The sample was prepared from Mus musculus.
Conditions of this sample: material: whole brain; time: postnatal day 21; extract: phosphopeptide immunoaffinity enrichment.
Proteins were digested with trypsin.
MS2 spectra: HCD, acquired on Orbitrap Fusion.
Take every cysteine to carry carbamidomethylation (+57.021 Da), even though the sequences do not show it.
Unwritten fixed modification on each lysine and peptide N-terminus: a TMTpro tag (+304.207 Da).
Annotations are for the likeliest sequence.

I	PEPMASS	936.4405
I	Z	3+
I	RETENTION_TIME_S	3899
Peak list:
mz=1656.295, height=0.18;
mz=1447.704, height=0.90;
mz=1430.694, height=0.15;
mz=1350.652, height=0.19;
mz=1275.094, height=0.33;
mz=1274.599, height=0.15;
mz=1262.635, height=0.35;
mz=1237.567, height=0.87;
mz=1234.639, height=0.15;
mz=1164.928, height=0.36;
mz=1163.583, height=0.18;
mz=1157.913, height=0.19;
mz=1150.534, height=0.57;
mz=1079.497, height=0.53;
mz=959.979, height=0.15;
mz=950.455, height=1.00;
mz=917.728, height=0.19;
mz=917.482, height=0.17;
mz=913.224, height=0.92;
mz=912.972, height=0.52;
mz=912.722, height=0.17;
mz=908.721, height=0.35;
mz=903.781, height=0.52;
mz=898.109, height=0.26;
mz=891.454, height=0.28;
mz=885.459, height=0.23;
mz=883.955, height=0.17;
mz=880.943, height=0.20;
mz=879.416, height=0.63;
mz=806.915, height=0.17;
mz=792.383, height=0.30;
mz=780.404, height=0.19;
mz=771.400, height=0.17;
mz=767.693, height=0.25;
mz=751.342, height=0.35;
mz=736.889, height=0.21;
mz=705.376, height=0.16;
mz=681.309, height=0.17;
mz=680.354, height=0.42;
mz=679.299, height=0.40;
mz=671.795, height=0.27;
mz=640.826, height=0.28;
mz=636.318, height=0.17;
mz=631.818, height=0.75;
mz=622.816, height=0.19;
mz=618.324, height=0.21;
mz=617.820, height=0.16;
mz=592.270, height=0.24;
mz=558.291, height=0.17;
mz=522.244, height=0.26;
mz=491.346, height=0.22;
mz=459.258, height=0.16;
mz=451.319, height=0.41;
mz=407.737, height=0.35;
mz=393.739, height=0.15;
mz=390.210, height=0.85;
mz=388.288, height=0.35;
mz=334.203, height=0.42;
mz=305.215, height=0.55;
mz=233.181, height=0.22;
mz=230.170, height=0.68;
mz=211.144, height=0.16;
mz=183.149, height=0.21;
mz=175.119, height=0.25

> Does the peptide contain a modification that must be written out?
Yes, as follows: phosphorylation on S3.

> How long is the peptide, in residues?
Residues: 22.

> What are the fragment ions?
950.455 y9 | 1447.704 y14 | 1237.567 y12 | 390.210 y3 | 631.818 b8-H3PO4++ | 879.416 y8 | 1150.534 y11 | 305.215 cleaved tag | 1079.497 y10 | 903.781 precursor-H3PO4+++ | 334.203 b3-H3PO4++ | 679.299 y6 | 407.737 b4-H3PO4++ | 1262.635 b8-H3PO4 | 792.383 y7 | 671.795 b8-H2O++ | 522.244 b5++ | 175.119 y1 | 592.270 y5 | 183.149 internal PL-CO | 736.889 b10-H3PO4++ | 1350.652 y13 | 780.404 b11-H3PO4++ | 211.144 internal PL

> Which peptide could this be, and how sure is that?
RHS(ph)FMSTEPLSAEASLSSDSQR, probability 0.99

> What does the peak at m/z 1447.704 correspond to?
The ion at m/z 1447.704 is y14, corresponding to the last 14 residues (PLSAEASLSSDSQR), charge 1+.